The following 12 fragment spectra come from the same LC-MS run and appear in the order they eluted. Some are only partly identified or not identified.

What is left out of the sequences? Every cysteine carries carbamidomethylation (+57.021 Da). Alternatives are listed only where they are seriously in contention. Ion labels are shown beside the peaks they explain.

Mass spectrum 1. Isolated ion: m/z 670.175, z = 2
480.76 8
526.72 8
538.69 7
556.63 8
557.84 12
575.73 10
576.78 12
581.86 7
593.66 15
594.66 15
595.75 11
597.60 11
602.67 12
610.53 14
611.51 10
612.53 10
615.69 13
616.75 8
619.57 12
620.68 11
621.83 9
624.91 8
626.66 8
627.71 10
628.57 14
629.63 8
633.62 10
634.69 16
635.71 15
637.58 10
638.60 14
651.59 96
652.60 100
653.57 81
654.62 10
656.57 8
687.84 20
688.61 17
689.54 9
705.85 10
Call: unassigned

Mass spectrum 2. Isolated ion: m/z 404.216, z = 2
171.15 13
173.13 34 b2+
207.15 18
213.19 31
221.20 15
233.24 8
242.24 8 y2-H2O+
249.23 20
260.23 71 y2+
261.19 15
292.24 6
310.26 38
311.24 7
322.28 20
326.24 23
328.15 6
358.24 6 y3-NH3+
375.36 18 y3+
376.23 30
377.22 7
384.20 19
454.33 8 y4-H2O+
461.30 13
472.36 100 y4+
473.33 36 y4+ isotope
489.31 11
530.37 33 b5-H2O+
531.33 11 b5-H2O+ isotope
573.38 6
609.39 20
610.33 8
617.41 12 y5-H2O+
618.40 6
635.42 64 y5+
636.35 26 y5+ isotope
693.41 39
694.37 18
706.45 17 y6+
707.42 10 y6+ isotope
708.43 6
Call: TAYPDLK - 0.95
Modifications: none | Formula: C37H58N8O12 | Explained intensity: 53% | Bond coverage: 5 of 6 | Stretches of unproven order: L6-K7

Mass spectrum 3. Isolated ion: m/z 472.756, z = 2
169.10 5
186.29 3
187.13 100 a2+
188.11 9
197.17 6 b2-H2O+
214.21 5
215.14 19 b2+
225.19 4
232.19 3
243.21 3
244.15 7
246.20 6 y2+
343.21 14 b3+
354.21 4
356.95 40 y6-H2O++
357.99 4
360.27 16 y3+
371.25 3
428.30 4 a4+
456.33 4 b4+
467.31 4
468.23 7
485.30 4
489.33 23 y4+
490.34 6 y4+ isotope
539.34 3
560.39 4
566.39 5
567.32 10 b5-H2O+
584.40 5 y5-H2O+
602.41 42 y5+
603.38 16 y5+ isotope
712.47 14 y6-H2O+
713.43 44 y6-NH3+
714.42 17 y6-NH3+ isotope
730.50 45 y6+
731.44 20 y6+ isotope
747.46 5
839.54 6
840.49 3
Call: DVQLENVK - 0.90
Modifications: none | Formula: C40H69N11O15 | Explained intensity: 84% | Bond coverage: 5 of 7 | Stretches of unproven order: D1-V2, V7-K8

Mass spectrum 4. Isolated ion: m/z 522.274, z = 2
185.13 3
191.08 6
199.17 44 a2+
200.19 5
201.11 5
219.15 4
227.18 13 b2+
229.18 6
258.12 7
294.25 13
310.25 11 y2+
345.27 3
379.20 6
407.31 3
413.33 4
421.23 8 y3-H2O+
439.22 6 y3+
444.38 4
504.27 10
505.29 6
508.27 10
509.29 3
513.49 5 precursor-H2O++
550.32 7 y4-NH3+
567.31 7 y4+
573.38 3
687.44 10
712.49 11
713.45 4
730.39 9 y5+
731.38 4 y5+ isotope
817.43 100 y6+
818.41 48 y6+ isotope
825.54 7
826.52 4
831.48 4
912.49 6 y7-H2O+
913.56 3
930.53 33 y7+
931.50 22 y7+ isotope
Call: ILSYQEYK - 0.98
Modifications: none | Formula: C49H74N10O15 | Explained intensity: 69% | Bond coverage: 6 of 7 | Stretches of unproven order: Y7-K8

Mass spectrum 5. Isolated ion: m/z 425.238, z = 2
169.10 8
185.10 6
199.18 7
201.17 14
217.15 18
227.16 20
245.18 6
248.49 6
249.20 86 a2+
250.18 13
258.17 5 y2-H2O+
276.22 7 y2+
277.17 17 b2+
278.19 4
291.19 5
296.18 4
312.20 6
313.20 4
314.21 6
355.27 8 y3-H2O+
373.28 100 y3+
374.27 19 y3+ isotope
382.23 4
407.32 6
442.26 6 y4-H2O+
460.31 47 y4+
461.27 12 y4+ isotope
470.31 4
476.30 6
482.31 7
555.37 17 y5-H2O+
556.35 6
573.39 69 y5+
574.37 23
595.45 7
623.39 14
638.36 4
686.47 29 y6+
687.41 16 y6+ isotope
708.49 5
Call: YLLSPEK - 0.90
Modifications: none | Formula: C40H64N8O12 | Explained intensity: 67% | Bond coverage: 5 of 6 | Stretches of unproven order: E6-K7

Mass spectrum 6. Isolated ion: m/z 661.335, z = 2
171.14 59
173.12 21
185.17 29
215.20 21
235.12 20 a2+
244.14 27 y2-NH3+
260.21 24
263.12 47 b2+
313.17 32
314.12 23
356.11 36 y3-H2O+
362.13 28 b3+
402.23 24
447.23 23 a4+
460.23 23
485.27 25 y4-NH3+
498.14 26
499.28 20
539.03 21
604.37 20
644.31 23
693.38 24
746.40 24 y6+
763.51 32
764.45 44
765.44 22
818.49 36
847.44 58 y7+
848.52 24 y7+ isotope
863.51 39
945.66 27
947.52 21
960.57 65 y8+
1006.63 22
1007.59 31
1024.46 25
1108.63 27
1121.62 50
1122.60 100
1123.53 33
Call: FDVLTDEQINK - 0.90
Modifications: none | Formula: C58H92N14O21 | Explained intensity: 30% | Bond coverage: 4 of 10 | Stretches of unproven order: F1-D2, D6-K11

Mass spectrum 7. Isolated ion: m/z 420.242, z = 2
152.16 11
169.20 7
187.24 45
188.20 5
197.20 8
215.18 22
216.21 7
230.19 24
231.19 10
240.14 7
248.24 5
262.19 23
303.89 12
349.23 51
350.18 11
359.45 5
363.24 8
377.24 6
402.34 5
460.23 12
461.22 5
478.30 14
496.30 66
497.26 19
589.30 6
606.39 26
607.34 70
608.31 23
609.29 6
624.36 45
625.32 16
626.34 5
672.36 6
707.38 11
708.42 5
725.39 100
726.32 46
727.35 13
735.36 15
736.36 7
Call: no peptide assigned

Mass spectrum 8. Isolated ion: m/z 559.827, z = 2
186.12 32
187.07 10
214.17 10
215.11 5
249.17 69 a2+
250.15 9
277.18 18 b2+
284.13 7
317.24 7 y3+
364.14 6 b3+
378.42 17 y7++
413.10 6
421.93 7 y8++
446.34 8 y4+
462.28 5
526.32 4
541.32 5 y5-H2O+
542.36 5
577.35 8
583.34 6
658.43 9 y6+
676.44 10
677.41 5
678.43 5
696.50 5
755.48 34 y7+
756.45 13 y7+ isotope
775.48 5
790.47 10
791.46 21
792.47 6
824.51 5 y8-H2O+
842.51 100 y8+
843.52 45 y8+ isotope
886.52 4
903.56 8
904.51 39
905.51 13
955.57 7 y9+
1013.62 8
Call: YISPVIEGLK - 0.95
Modifications: none | Formula: C53H87N11O15 | Explained intensity: 59% | Bond coverage: 6 of 9 | Stretches of unproven order: V5-I6, G8-K10

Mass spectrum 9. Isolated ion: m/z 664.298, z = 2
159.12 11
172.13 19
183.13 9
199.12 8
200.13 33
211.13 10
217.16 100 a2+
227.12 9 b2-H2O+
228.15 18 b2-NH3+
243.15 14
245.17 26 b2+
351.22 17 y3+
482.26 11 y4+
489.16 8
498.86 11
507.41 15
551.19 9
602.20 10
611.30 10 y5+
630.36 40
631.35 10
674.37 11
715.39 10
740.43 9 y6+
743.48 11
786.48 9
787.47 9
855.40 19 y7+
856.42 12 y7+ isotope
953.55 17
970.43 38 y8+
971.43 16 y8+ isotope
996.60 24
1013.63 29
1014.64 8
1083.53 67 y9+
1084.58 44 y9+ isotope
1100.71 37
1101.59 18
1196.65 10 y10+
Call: MILDDEEMFGK - 0.99
Modifications: none | Formula: C57H90N12O20S2 | Explained intensity: 51% | Bond coverage: 8 of 10 | Stretches of unproven order: F9-K11

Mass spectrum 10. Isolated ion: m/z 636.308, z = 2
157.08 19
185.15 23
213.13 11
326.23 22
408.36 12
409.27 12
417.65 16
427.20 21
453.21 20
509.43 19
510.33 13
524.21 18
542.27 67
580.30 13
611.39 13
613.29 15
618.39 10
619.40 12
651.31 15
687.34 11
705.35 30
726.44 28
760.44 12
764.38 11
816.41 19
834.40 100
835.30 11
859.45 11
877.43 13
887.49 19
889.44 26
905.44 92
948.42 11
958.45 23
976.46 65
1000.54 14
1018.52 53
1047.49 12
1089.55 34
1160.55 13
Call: unknown

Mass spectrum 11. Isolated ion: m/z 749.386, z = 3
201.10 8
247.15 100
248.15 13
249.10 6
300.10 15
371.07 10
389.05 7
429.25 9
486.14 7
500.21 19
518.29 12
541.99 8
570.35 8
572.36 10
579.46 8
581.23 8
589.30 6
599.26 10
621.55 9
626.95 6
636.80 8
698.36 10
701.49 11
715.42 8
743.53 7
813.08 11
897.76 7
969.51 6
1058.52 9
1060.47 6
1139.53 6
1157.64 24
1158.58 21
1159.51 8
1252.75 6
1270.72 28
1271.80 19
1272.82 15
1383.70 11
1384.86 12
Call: none found

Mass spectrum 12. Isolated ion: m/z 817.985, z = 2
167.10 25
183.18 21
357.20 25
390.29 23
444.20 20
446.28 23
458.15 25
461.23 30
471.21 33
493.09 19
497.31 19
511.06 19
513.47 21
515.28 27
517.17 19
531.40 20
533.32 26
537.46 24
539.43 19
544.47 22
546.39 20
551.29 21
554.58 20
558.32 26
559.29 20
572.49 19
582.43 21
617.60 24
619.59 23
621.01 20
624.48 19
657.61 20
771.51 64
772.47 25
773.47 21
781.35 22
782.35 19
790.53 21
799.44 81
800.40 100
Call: unassigned

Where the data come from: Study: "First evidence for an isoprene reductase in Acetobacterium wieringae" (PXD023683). Experimental condition: organism: enrichment culture (Acetobacterium wieringae and Comamonas sp.); material: cells; medium: H2/bicarbonate minimal medium; treatment: isoprene; time: 10 days. Digestion protease: trypsin. Recorded with HCD fragmentation (instrument: Orbitrap Fusion Lumos). Low-resolution MS/MS; allow 0.5 m/z on fragment masses.